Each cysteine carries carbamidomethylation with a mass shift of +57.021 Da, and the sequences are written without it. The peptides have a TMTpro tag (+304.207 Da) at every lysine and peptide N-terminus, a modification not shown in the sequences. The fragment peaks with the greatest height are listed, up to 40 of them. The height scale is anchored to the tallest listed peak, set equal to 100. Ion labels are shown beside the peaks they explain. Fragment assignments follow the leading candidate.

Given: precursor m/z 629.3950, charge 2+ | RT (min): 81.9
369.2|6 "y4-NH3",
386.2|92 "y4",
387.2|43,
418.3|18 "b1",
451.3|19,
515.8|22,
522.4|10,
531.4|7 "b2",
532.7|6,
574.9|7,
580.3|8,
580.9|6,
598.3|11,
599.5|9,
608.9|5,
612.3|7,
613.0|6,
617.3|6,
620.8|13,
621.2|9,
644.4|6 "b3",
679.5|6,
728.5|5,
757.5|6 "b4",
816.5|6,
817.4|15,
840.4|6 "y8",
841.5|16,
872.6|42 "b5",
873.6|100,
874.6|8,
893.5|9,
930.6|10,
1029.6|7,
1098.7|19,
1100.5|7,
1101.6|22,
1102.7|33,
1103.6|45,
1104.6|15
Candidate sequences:
1. LLLIDGGPR | high
Chemical formula: C51[13C]7H101N13[15N]2O15; Calculated mass: 1256.7777 Da; Precursor mass error: -1.8 ppm; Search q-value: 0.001; Order not fixed by the main ion series: G6-R9

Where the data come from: Species: Streptomyces formicae. Sample conditions: material: whole-cell biomass; medium: SFM agar; time: 5 days growth. Proteolytic enzyme: trypsin. Spectra from Orbitrap Eclipse, fragmentation method CID. Fragments were measured at unit resolution, so match them within 0.5 m/z.